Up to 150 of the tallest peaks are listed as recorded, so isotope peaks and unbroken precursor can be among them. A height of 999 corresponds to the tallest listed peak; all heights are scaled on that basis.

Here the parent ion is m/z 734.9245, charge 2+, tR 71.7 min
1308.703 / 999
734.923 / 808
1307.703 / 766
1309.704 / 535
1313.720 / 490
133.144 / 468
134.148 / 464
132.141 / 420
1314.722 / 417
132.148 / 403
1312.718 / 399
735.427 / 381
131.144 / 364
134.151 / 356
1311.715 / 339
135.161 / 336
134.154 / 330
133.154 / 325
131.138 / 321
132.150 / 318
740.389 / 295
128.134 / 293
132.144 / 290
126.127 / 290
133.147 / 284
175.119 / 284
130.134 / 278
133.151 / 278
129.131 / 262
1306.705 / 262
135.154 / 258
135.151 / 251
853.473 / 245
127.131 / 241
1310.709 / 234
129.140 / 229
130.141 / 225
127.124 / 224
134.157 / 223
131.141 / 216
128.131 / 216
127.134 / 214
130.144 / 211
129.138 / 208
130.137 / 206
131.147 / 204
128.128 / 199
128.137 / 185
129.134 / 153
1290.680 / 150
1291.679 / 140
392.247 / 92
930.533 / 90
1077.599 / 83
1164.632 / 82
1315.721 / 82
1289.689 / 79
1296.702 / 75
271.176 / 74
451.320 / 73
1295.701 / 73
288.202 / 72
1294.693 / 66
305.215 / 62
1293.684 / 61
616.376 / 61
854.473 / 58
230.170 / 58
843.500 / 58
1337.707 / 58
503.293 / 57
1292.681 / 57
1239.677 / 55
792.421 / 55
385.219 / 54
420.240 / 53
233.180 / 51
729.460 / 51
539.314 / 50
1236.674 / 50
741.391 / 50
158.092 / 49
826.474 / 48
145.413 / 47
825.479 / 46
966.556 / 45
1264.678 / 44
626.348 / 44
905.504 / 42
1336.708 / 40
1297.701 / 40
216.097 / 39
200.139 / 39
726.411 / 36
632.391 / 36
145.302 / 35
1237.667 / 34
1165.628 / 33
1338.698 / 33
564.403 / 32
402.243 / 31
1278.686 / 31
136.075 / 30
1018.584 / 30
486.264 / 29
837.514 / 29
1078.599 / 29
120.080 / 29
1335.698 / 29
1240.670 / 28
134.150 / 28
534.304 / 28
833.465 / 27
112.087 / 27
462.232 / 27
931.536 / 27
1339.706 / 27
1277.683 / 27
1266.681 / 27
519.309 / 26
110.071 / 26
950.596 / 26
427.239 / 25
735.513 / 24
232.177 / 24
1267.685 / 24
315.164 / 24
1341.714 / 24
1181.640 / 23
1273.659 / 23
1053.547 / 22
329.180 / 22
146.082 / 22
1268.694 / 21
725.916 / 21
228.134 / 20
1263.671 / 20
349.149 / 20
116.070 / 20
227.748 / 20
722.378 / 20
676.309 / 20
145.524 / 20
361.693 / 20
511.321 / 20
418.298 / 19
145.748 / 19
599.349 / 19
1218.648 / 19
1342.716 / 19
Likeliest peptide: (+304.21)-SFSNLITNLR (prob. 99%)
Modifications: a TMTpro tag on the N-terminus
Precursor mass error: -1.7 ppm
Precursor neutral mass: 1467.834 Da
Order taken from the database: none
Peak annotations:
mz,ion
734.92,prec 2+
133.14,tag reporter
134.15,tag reporter
132.14,tag reporter
132.15,tag reporter
735.43,prec 2+ 13C
131.14,tag reporter
134.15,tag reporter
135.16,tag reporter
134.15,tag reporter
133.15,tag reporter
131.14,tag reporter
132.15,tag reporter
740.39,b_4
128.13,tag reporter
132.14,tag reporter
126.13,tag reporter
133.15,tag reporter
175.12,y_1
130.13,tag reporter
133.15,tag reporter
129.13,tag reporter
135.15,tag reporter
135.15,tag reporter
853.47,b_5
127.13,tag reporter
129.14,tag reporter
130.14,tag reporter
127.12,tag reporter
134.16,tag reporter
131.14,tag reporter
128.13,tag reporter
127.13,tag reporter
130.14,tag reporter
129.14,tag reporter
130.14,tag reporter
131.15,tag reporter
128.13,tag reporter
128.14,tag reporter
129.13,tag reporter
392.25,b_1
930.53,y_8
1077.60,y_9
271.18,y_2-NH3
288.20,y_2
305.22,tag ion
616.38,y_5
854.47,b_5 13C
843.50,y_7
503.29,y_4
385.22,y_3-NH3
729.46,y_6
539.31,b_2
741.39,b_4 13C
158.09,y_1-NH3
826.47,y_7-NH3
825.48,a_5
966.56,b_6
626.35,b_3
726.41,prec-NH3 2+
402.24,y_3
486.26,y_4-NH3
1078.60,y_9 13C
120.08,F immonium
134.15,tag reporter
112.09,R-NH3 immonium
462.23,internal-FSNL
931.54,y_8 13C
315.16,internal-SNL
1181.64,b_8
329.18,internal-ITN
725.92,prec-H2O 2+
349.15,internal-FSN
722.38,b_4-H2O
511.32,a_2
599.35,y_5-NH3

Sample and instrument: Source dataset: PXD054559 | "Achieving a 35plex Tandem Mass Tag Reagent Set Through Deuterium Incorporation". Organism of origin: Homo sapiens. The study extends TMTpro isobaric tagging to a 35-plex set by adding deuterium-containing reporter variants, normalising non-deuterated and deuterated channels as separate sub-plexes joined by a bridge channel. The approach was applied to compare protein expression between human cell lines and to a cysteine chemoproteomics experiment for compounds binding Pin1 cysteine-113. The digestion used trypsin. The fragmentation method was HCD.